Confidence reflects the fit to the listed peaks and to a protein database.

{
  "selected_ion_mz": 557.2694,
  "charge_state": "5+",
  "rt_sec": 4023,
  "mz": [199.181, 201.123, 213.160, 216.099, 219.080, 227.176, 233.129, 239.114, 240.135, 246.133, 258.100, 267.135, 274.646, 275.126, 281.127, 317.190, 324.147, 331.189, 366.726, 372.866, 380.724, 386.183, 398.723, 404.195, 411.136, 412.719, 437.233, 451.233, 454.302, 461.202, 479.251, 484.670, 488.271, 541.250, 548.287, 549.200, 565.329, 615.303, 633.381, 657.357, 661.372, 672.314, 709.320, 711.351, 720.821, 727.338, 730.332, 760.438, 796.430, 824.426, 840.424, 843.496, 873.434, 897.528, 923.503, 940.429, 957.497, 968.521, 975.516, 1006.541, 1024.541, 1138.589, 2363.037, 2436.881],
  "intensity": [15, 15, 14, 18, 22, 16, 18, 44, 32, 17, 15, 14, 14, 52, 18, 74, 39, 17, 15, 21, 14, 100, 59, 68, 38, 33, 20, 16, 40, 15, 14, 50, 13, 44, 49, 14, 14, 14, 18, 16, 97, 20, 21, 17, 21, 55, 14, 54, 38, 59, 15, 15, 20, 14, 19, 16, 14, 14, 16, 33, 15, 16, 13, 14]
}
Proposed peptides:
- YPIEHGIITNWDDMEKIWHHTF, probability 0.90
Modified residues: none; Mass error: +3.5 ppm; Intensity explained: 30%
Fragment annotation: y(3)-H2O at 386.183, y(3) at 404.195, y(5) at 727.338, y(4) at 541.250, b(9)-H2O at 1006.541, y(5)-H2O at 709.320, y(11)-H2O++ at 720.821, int. IWH at 437.233, y(10)++ at 672.314, b(8) at 923.503, a(2) at 233.129, b(12)-H2O++ at 711.351, b(10) at 1138.589, b(9) at 1024.541, y(6) at 840.424, y(7) at 968.521, int. KIWH at 565.329, y(2) at 267.135

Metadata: Organism: Homo sapiens. Experimental condition: material: cultured colon cancer cells; method: Q Exactive LC-MS/MS. The technique used to fragment the peptides was HCD.